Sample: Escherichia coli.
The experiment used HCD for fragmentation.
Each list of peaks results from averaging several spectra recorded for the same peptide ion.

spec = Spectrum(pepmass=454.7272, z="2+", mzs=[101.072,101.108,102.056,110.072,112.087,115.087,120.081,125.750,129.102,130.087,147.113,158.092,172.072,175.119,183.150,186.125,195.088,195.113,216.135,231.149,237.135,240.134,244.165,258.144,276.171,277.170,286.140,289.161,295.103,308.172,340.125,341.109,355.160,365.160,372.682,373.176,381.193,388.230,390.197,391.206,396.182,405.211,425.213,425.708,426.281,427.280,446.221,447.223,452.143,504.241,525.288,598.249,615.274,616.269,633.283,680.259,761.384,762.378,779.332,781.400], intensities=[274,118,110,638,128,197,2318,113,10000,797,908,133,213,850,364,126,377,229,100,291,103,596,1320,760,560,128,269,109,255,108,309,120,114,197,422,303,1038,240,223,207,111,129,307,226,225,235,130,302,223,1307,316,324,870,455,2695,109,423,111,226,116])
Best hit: FKEGGNEK
P(correct): 99%
Lower-ranked matches: none
PTMs: none; Explained intensity: 58%; From protein: 2-dehydro-3-deoxyphosphooctonate aldolase (kdsA, P0A715); Species: Escherichia coli; Residues the ladder does not order: N6-E7
Annotated peaks:
101.11 → imm(K)
102.06 → imm(E)
120.08 → imm(F)
129.10 → y1-H2O+
130.09 → y1-NH3+
147.11 → y1+
258.14 → y2-H2O+
276.17 → b2+
277.17 → b2+ iso1
373.18 → y3-NH3+
381.19 → y7++
390.20 → y3+
405.21 → b3+
446.22 → p-NH3++
447.22 → y4+
504.24 → y5+
616.27 → b6-NH3+
761.38 → y7+
762.38 → y7+ iso1